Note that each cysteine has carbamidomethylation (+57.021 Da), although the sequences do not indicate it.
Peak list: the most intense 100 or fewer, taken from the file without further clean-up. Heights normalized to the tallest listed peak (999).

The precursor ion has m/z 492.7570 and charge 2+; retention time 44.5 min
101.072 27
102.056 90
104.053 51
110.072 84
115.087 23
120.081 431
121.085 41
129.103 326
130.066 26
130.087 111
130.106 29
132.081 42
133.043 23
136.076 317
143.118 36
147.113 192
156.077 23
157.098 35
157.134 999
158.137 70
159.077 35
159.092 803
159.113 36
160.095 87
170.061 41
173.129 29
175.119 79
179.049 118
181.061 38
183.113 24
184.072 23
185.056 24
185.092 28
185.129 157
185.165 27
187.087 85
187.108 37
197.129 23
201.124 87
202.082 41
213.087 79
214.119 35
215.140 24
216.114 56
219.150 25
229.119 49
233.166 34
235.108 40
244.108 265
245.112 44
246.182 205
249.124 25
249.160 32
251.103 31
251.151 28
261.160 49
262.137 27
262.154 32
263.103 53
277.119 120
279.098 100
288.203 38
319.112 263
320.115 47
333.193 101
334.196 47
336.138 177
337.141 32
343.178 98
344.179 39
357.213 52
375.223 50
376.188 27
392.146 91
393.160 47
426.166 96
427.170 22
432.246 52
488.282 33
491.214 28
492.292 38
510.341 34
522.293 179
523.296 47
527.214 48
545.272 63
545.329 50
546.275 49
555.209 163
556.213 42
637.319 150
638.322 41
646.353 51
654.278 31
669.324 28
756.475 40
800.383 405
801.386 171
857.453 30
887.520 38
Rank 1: AIYDFEVK - 99%
Modifications: none; Monoisotopic mass: 983.4964 Da; Bond coverage: 6 of 7; Precursor neutral mass: 983.499 Da
Fragment annotation: 102.056 -> imm. E, 120.081 -> imm. F, 121.085 -> imm. F 13C, 129.103 -> y1-H2O, 130.087 -> y1-NH3, 130.106 -> y1-H2O 13C, 136.076 -> imm. Y, 147.113 -> y1, 157.134 -> a2, 158.137 -> a2 13C, 185.129 -> b2, 246.182 -> y2, 357.213 -> y3-H2O, 375.223 -> y3, 376.188 -> int. FEV, 392.146 -> int. DFE, 426.166 -> int. YDF, 427.170 -> int. YDF 13C, 491.214 -> int. DFEV, 522.293 -> y4, 523.296 -> y4 13C, 555.209 -> int. YDFE, 556.213 -> int. YDFE 13C, 637.319 -> y5, 638.322 -> y5 13C, 800.383 -> y6, 801.386 -> y6 13C

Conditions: Sample organism: Actinia fragacea. Sample conditions: extract: SDT buffer protein extract, trypsin digest. Proteins were digested with trypsin. Note that the data were acquired on Q Exactive HF with HCD fragmentation.